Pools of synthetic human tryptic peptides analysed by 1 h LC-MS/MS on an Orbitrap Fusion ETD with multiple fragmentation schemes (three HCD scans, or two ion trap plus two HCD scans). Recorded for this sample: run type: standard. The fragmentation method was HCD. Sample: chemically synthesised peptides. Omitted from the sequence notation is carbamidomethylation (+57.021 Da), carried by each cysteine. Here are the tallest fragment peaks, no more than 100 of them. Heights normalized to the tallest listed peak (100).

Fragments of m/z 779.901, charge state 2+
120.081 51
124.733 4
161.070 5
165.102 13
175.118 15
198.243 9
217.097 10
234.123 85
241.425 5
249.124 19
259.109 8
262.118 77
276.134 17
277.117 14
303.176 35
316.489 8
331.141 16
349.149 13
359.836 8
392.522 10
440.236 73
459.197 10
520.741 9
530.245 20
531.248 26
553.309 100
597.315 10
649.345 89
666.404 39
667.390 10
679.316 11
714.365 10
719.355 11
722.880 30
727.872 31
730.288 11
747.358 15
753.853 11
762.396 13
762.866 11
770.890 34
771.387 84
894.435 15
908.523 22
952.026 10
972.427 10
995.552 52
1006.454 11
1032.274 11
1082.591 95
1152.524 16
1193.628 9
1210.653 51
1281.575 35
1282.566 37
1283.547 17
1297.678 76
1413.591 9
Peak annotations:
m/z 175.118: y1 +R
m/z 303.176: y2 +Q
m/z 440.236: y3 +H
m/z 666.404: y5 +LL
m/z 908.523: y7 +EL
m/z 995.552: y8 +S
m/z 1082.591: y9 +S
m/z 1210.653: y10 +Q
m/z 1297.678: y11 +S
m/z 649.345: y11(2+)
m/z 722.880: y12(2+) +F
m/z 262.118: b2 +NF
m/z 349.149: b3 +S
m/z 1193.628: y10-17
m/z 597.315: y10-17(2+)
m/z 714.365: y12-17(2+)
m/z 331.141: b3-18
m/z 459.197: b4-18
m/z 234.123: a2
m/z 770.890: precursor-18(2+)
m/z 771.387: precursor-17(2+)
m/z 120.081: Imm-F
Call: NFSQSSELLLHQR (confidence 99%)
PTMs: none
Chemical formula: C67H107N21O22
Monoisotopic mass: 1557.7900 Da
Neutral mass: 1557.787 Da
Residues whose order the peaks leave open: E7-L8